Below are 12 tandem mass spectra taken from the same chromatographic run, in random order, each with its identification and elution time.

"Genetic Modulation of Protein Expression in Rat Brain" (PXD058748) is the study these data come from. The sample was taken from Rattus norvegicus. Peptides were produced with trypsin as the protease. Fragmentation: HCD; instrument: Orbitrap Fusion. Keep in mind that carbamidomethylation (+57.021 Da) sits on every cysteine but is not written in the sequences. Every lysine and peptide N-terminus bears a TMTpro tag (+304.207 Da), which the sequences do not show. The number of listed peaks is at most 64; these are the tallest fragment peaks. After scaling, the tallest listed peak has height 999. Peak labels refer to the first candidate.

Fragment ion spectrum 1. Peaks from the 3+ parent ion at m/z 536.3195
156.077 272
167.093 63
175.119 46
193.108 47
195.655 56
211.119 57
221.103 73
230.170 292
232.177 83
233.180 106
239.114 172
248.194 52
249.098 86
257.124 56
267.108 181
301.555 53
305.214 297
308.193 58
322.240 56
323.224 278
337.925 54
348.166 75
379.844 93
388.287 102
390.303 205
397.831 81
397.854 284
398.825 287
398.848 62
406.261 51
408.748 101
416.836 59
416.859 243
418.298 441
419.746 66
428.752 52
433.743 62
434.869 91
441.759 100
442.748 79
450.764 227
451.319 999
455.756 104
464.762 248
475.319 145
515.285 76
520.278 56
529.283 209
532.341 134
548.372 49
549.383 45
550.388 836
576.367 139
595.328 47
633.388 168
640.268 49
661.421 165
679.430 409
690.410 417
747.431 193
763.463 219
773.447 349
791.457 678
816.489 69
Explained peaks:
| m/z | ion |
|---|---|
| 451.32 | y1 +K |
| 550.39 | y2 +V |
| 679.43 | y3 +E |
| 816.49 | y4 +H |
| 408.75 | y4^2 |
| 595.33 | y9^2 |
| 418.30 | b1 +L |
| 475.32 | b2 +G |
| 576.37 | b3 +T |
| 633.39 | b4 +G |
| 690.41 | b5 +G |
| 791.46 | b6 +T |
| 464.76 | b7^2 +H |
| 529.28 | b8^2 +E |
| 661.42 | y3-H2O |
| 773.45 | b6-H2O |
| 455.76 | b7-H2O^2 |
| 520.28 | b8-H2O^2 |
| 390.30 | a1 |
| 548.37 | a3 |
| 763.46 | a6 |
| 211.12 | internal TH-CO |
| 221.10 | internal TH-H2O |
| 239.11 | internal TH |
| 249.10 | internal HE-H2O |
| 267.11 | internal HE |
| 305.21 | whole tag |
Hits:
  LGTGGTHEVK 99%
RT (min): 18.3

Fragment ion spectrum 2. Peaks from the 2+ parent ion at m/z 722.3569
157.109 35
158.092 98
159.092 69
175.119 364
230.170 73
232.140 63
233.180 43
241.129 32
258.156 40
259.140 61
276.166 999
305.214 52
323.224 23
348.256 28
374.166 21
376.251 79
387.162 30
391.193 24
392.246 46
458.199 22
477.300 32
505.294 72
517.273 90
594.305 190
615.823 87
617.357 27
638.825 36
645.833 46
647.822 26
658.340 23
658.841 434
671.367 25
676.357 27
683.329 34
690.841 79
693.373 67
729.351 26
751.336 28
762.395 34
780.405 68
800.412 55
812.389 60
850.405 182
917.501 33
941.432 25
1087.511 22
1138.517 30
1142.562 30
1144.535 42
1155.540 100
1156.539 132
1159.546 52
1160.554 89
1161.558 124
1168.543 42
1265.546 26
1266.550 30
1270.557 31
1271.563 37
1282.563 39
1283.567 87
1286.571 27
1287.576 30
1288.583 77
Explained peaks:
| m/z | ion |
|---|---|
| 175.12 | y1 +R |
| 276.17 | y2 +T |
| 391.19 | y3 +D |
| 751.34 | y6 +SWS |
| 850.41 | y7 +V |
| 392.25 | b1 +S |
| 594.31 | b3 +SD |
| 693.37 | b4 +V |
| 780.41 | b5 +S |
| 1168.54 | b8 +WSD |
| 157.11 | y1-H2O |
| 158.09 | y1-NH3 |
| 258.16 | y2-H2O |
| 259.14 | y2-NH3 |
| 374.17 | y3-NH3 |
| 762.40 | b5-H2O |
| 159.09 | Imm-W |
| 305.21 | whole tag |
Hits:
  SSDVSWSDTR 99%
RT (min): 20.2

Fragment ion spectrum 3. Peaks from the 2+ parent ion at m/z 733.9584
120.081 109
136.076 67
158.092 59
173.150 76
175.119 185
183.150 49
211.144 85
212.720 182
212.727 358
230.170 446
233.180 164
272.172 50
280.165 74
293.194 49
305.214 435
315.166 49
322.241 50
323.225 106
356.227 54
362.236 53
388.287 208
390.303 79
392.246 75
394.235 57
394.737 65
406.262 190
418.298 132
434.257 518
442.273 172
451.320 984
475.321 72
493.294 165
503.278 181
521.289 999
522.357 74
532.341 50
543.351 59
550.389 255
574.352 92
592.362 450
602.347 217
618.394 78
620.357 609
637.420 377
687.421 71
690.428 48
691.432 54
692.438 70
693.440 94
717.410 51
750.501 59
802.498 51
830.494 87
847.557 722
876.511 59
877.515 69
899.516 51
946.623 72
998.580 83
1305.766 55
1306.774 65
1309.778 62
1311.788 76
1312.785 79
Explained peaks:
| m/z | ion |
|---|---|
| 451.32 | y1 +K |
| 550.39 | y2 +V |
| 637.42 | y3 +S |
| 750.50 | y4 +L |
| 847.56 | y5 +P |
| 946.62 | y6 +V |
| 434.26 | b1 +E |
| 521.29 | b2 +S |
| 620.36 | b3 +V |
| 717.41 | b4 +P |
| 830.49 | b5 +L |
| 503.28 | b2-H2O |
| 602.35 | b3-H2O |
| 899.52 | b6-H2O |
| 998.58 | b7-H2O |
| 406.26 | a1 |
| 493.29 | a2 |
| 592.36 | a3 |
| 802.50 | a5 |
| 183.15 | internal PL-CO |
| 211.14 | internal PL |
| 305.21 | whole tag |
Hits:
  ESVPLSVK 99%
RT (min): 45.2

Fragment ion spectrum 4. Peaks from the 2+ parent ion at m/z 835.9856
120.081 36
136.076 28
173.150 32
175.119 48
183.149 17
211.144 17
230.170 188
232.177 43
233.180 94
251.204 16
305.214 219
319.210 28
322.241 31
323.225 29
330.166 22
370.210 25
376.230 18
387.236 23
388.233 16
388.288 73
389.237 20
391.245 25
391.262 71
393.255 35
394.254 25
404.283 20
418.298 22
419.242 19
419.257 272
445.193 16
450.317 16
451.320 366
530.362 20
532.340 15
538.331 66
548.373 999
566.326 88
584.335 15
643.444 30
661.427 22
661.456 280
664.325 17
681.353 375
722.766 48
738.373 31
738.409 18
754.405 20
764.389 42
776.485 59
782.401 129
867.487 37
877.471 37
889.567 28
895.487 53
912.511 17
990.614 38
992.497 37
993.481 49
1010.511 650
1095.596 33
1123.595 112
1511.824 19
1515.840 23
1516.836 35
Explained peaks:
| m/z | ion |
|---|---|
| 451.32 | y1 +K |
| 548.37 | y2 +P |
| 661.46 | y3 +L |
| 776.49 | y4 +D |
| 889.57 | y5 +L |
| 990.61 | y6 +T |
| 419.26 | b1 +N |
| 566.33 | b2 +F |
| 681.35 | b3 +D |
| 782.40 | b4 +T |
| 895.49 | b5 +L |
| 1010.51 | b6 +D |
| 1123.60 | b7 +L |
| 530.36 | y2-H2O |
| 643.44 | y3-H2O |
| 664.33 | b3-NH3 |
| 764.39 | b4-H2O |
| 877.47 | b5-H2O |
| 992.50 | b6-H2O |
| 993.48 | b6-NH3 |
| 391.26 | a1 |
| 538.33 | a2 |
| 754.41 | a4 |
| 867.49 | a5 |
| 1095.60 | a7 |
| 183.15 | internal LP-CO |
| 211.14 | internal LP |
| 330.17 | internal DTL |
| 445.19 | internal DTLD |
| 120.08 | Imm-F |
| 305.21 | whole tag |
Hits:
  NFDTLDLPK 99%
RT (min): 63.3

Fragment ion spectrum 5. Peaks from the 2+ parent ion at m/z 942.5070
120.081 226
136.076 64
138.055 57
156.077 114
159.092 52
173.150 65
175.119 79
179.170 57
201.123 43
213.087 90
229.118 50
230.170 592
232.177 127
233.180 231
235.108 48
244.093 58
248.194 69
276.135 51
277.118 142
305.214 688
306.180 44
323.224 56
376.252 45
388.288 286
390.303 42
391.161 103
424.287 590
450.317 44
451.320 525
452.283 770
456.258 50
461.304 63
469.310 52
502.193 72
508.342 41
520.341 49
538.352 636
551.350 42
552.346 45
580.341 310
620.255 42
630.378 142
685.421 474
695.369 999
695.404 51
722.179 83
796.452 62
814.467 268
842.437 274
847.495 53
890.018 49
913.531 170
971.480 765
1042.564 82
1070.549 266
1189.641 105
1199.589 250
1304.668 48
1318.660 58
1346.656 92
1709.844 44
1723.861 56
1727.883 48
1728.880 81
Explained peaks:
| m/z | ion |
|---|---|
| 451.32 | y1 +K |
| 538.35 | y2 +S |
| 685.42 | y3 +F |
| 814.47 | y4 +E |
| 913.53 | y5 +V |
| 1042.56 | y6 +E |
| 1189.64 | y7 +F |
| 1304.67 | y8 +D |
| 452.28 | b1 +F |
| 580.34 | b2 +Q |
| 695.37 | b3 +D |
| 842.44 | b4 +F |
| 971.48 | b5 +E |
| 1070.55 | b6 +V |
| 1199.59 | b7 +E |
| 1346.66 | b8 +F |
| 520.34 | y2-H2O |
| 796.45 | y4-H2O |
| 424.29 | a1 |
| 552.35 | a2 |
| 1318.66 | a8 |
| 201.12 | internal EV-CO |
| 229.12 | internal EV |
| 235.11 | internal FS |
| 244.09 | internal QD |
| 277.12 | internal FE |
| 391.16 | internal QDF |
| 120.08 | Imm-F |
| 305.21 | whole tag |
Hits:
  FQDFEVEFSK 99%
RT (min): 75.6

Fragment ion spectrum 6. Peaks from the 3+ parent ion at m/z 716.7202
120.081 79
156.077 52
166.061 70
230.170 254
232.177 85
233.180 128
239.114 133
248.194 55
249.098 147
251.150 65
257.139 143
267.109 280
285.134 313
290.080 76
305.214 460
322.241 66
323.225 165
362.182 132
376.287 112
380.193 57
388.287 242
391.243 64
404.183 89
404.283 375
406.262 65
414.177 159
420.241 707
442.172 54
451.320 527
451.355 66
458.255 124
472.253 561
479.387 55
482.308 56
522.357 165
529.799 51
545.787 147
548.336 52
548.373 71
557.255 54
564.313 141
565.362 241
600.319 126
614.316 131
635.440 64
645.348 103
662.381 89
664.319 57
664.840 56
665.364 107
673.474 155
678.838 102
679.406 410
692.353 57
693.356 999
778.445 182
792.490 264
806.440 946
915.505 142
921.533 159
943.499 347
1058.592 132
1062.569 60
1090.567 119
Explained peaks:
| m/z | ion |
|---|---|
| 451.32 | y1 +K |
| 565.36 | y2 +N |
| 679.41 | y3 +N |
| 792.49 | y4 +I |
| 921.53 | y5 +E |
| 1058.59 | y6 +H |
| 529.80 | y6^2 |
| 404.28 | b1 +V |
| 564.31 | b2 +C |
| 693.36 | b3 +E |
| 806.44 | b4 +I |
| 943.50 | b5 +H |
| 472.25 | b5^2 |
| 1090.57 | b6 +F |
| 545.79 | b6^2 |
| 614.32 | b7^2 +H |
| 678.84 | b8^2 +E |
| 548.34 | y2-NH3 |
| 662.38 | y3-NH3 |
| 376.29 | a1 |
| 665.36 | a3 |
| 778.45 | a4 |
| 915.51 | a5 |
| 1062.57 | a6 |
| 239.11 | internal HE-CO |
| 249.10 | internal HE-H2O |
| 251.15 | internal IH |
| 257.14 | internal HF-CO |
| 267.11 | internal HE |
| 285.13 | internal HF |
| 290.08 | internal CE |
| 362.18 | internal EIH-H2O |
| 380.19 | internal EIH |
| 414.18 | internal FHE |
| 120.08 | Imm-F |
| 305.21 | whole tag |
Hits:
  VCEIHFHEINNK 99%
RT (min): 36.9

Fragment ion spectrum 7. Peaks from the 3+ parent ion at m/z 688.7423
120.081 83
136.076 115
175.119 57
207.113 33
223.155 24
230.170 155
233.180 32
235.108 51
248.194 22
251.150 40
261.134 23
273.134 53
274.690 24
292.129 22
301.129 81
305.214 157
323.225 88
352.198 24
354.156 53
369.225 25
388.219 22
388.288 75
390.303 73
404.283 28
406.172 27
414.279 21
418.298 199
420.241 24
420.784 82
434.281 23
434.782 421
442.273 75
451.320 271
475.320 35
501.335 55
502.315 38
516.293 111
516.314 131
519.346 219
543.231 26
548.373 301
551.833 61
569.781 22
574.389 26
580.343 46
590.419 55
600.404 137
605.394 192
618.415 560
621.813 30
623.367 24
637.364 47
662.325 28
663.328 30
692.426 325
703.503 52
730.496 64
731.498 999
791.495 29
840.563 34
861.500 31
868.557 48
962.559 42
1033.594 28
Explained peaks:
| m/z | ion |
|---|---|
| 451.32 | y1 +K |
| 548.37 | y2 +P |
| 274.69 | y2^2 |
| 605.39 | y3 +G |
| 692.43 | y4 +S |
| 791.50 | y5 +V |
| 962.56 | y7 +GN |
| 1033.59 | y8 +A |
| 418.30 | b1 +L |
| 519.35 | b2 +T |
| 618.42 | b3 +V |
| 731.50 | b4 +L |
| 868.56 | b5 +H |
| 434.78 | b5^2 |
| 516.31 | b6^2 +Y |
| 551.83 | b7^2 +A |
| 580.34 | b8^2 +G |
| 637.36 | b9^2 +N |
| 501.34 | b2-H2O |
| 600.40 | b3-H2O |
| 390.30 | a1 |
| 590.42 | a3 |
| 703.50 | a4 |
| 840.56 | a5 |
| 207.11 | internal YA-CO |
| 223.16 | internal LH-CO |
| 235.11 | internal YA |
| 251.15 | internal LH |
| 273.13 | internal HY-CO |
| 292.13 | internal YAG |
| 301.13 | internal HY |
| 406.17 | internal YAGN |
| 136.08 | Imm-Y |
| 305.21 | whole tag |
Hits:
  LTVLHYAGNVSGPK 99%
RT (min): 53.5

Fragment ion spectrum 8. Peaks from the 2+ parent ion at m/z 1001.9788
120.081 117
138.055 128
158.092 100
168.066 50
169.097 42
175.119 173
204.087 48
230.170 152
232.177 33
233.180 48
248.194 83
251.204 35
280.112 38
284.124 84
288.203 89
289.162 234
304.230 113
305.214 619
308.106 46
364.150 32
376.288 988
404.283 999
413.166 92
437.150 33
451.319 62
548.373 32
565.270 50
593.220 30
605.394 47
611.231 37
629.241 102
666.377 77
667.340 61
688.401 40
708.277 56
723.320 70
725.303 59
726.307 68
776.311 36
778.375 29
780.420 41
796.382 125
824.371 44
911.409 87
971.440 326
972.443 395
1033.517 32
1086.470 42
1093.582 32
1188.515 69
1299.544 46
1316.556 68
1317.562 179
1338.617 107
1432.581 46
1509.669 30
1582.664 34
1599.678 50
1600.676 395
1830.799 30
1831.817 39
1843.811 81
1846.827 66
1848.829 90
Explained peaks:
| m/z | ion |
|---|---|
| 175.12 | y1 +R |
| 289.16 | y3 +GG |
| 565.27 | y5 +FE |
| 725.30 | y6 +C |
| 824.37 | y7 +V |
| 971.44 | y8 +F |
| 1086.47 | y9 +D |
| 1316.56 | y11 +ET |
| 1599.68 | y14 +PAD |
| 404.28 | b1 +V |
| 158.09 | y1-NH3 |
| 708.28 | y6-NH3 |
| 376.29 | a1 |
| 169.10 | internal PA |
| 280.11 | internal CF-CO |
| 284.12 | internal PAD |
| 308.11 | internal CF |
| 364.15 | internal TDF |
| 413.17 | internal PADE |
| 437.15 | internal CFE |
| 629.24 | internal PADETD |
| 120.08 | Imm-F |
| 305.21 | whole tag |
| 972.44 | y8+i |
Hits:
  VPADETDFVCFEGGR 99%
RT (min): 59.5

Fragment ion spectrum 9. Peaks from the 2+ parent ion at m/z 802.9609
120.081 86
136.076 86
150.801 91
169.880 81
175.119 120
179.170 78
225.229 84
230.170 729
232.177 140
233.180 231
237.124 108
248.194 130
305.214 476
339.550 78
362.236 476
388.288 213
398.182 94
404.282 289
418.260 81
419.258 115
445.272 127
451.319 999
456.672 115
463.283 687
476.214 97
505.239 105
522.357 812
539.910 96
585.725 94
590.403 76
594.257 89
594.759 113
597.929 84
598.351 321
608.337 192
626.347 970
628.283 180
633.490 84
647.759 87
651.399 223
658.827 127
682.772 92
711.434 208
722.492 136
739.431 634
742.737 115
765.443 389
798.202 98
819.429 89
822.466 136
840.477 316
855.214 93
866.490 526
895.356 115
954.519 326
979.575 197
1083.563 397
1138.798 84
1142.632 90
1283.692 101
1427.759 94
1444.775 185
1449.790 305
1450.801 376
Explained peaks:
| m/z | ion |
|---|---|
| 451.32 | y1 +K |
| 522.36 | y2 +A |
| 651.40 | y3 +E |
| 765.44 | y4 +N |
| 866.49 | y5 +T |
| 979.58 | y6 +L |
| 1142.63 | y7 +Y |
| 362.24 | b1 +G |
| 463.28 | b2 +T |
| 626.35 | b3 +Y |
| 739.43 | b4 +L |
| 840.48 | b5 +T |
| 954.52 | b6 +N |
| 1083.56 | b7 +E |
| 445.27 | b2-H2O |
| 608.34 | b3-H2O |
| 822.47 | b5-H2O |
| 598.35 | a3 |
| 711.43 | a4 |
| 136.08 | Imm-Y |
| 305.21 | whole tag |
Hits:
  GTYLTNEAK 99%
RT (min): 31.7

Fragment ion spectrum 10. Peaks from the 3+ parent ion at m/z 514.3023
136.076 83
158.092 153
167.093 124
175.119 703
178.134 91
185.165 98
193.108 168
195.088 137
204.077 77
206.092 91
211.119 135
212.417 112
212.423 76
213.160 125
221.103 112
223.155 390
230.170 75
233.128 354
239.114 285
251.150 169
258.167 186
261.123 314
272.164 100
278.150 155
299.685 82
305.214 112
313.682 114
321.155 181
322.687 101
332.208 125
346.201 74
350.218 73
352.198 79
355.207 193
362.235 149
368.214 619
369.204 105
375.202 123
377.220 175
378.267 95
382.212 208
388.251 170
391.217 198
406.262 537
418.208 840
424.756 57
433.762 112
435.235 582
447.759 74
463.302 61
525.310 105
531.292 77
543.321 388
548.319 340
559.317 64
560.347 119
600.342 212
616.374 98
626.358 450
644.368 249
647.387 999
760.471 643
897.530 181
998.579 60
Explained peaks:
| m/z | ion |
|---|---|
| 175.12 | y1 +R |
| 435.24 | y3 +PY |
| 548.32 | y4 +I |
| 647.39 | y5 +V |
| 760.47 | y6 +I |
| 897.53 | y7 +H |
| 998.58 | y8 +T |
| 406.26 | b1 +T |
| 543.32 | b2 +H |
| 272.16 | b2^2 |
| 644.37 | b3 +T |
| 322.69 | b3^2 |
| 391.22 | b4^2 +H |
| 447.76 | b5^2 +I |
| 158.09 | y1-NH3 |
| 321.16 | y2-NH3 |
| 418.21 | y3-NH3 |
| 531.29 | y4-NH3 |
| 559.32 | y9-H2O^2 |
| 525.31 | b2-H2O |
| 626.36 | b3-H2O |
| 313.68 | b3-H2O^2 |
| 382.21 | b4-H2O^2 |
| 378.27 | a1 |
| 616.37 | a3 |
| 185.17 | internal IV-CO |
| 211.12 | internal HT-CO |
| 213.16 | internal IV |
| 221.10 | internal HT-H2O |
| 223.16 | internal HI-CO |
| 233.13 | internal PY-CO |
| 239.11 | internal HT |
| 251.15 | internal HI |
| 261.12 | internal PY |
| 350.22 | internal HIV |
| 352.20 | internal THI |
| 463.30 | internal HIVI |
| 136.08 | Imm-Y |
| 305.21 | whole tag |
Hits:
  THTHIVIPYR 99%
RT (min): 22.3

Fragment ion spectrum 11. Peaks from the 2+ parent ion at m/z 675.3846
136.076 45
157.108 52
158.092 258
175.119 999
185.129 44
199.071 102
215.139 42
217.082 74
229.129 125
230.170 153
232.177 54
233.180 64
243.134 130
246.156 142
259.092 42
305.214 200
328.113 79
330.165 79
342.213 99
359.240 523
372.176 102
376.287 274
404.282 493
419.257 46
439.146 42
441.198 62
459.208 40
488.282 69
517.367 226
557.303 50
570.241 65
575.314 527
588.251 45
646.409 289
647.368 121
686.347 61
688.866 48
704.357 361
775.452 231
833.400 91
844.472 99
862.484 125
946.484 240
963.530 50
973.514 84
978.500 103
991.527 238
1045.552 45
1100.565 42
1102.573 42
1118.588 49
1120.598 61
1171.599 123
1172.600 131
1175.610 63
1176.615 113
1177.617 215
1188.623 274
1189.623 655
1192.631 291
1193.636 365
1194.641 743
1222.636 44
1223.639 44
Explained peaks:
| m/z | ion |
|---|---|
| 175.12 | y1 +R |
| 246.16 | y2 +A |
| 359.24 | y3 +L |
| 488.28 | y4 +E |
| 575.31 | y5 +S |
| 704.36 | y6 +E |
| 833.40 | y7 +E |
| 946.48 | y8 +L |
| 404.28 | b1 +V |
| 517.37 | b2 +L |
| 646.41 | b3 +E |
| 775.45 | b4 +E |
| 862.48 | b5 +S |
| 991.53 | b6 +E |
| 157.11 | y1-H2O |
| 158.09 | y1-NH3 |
| 229.13 | y2-NH3 |
| 342.21 | y3-NH3 |
| 557.30 | y5-H2O |
| 686.35 | y6-H2O |
| 844.47 | b5-H2O |
| 973.51 | b6-H2O |
| 376.29 | a1 |
| 963.53 | a6 |
| 185.13 | internal LA |
| 199.07 | internal ES-H2O |
| 215.14 | internal LE-CO |
| 217.08 | internal ES |
| 243.13 | internal LE |
| 259.09 | internal EE |
| 330.17 | internal SEL |
| 372.18 | internal LEE |
| 459.21 | internal LEES |
| 305.21 | whole tag |
Hits:
  VLEESELAR 99%
RT (min): 39.3

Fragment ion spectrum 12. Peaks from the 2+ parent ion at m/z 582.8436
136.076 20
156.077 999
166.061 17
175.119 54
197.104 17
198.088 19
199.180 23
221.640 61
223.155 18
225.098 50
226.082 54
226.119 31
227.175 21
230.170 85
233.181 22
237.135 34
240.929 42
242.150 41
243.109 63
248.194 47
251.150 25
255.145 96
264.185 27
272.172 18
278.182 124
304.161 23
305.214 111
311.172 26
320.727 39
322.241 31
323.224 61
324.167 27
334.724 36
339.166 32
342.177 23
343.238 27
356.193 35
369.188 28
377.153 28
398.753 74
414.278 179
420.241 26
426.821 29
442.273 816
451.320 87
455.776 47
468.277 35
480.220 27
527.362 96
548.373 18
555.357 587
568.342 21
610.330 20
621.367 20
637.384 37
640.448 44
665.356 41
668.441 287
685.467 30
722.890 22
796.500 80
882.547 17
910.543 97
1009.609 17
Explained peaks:
| m/z | ion |
|---|---|
| 156.08 | y1 +H |
| 255.15 | y2 +V |
| 369.19 | y3 +N |
| 610.33 | y5 +LQ |
| 442.27 | b1 +H |
| 555.36 | b2 +L |
| 668.44 | b3 +L |
| 796.50 | b4 +Q |
| 398.75 | b4^2 |
| 910.54 | b5 +N |
| 455.78 | b5^2 |
| 1009.61 | b6 +V |
| 237.14 | y2-H2O |
| 480.22 | y4-NH3 |
| 414.28 | a1 |
| 527.36 | a2 |
| 640.45 | a3 |
| 882.55 | a5 |
| 199.18 | internal LL-CO |
| 227.18 | internal LL |
| 242.15 | internal LQ |
| 243.11 | internal QN |
| 342.18 | internal QNV |
| 356.19 | internal LQN |
| 305.21 | whole tag |
Hits:
  HLLQNVH 99%
RT (min): 17.1